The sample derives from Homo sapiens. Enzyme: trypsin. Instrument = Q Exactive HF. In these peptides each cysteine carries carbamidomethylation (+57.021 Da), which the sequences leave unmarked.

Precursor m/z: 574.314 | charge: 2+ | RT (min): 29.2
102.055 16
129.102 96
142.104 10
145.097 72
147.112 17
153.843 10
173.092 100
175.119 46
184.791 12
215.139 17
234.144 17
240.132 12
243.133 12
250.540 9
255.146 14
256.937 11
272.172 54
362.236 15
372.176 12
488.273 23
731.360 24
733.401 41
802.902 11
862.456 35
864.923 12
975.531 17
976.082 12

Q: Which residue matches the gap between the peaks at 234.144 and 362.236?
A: Gap of 128.092 observed, consistent with residue mass 128.095 for lysine (K).

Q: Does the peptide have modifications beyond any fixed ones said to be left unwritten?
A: Nope.

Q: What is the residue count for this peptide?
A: Peptide length = 10 residues.

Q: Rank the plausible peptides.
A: TALEEEIKSK, probability 99%

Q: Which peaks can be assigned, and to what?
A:
y1: 147.112
y2: 234.144
y3: 362.236
y6: 733.401
y7: 862.456
y8: 975.531
y8²⁺: 488.273
b2: 173.092
y1-H2O: 129.102
a2: 145.097
internal LE-CO: 215.139
internal LE: 243.133
internal LEE: 372.176
imm. E: 102.055

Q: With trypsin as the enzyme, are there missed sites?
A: The enzyme failed to cut after K8, giving a count of 1.

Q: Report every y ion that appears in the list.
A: y1, y2, y3, y6, y7 and y8.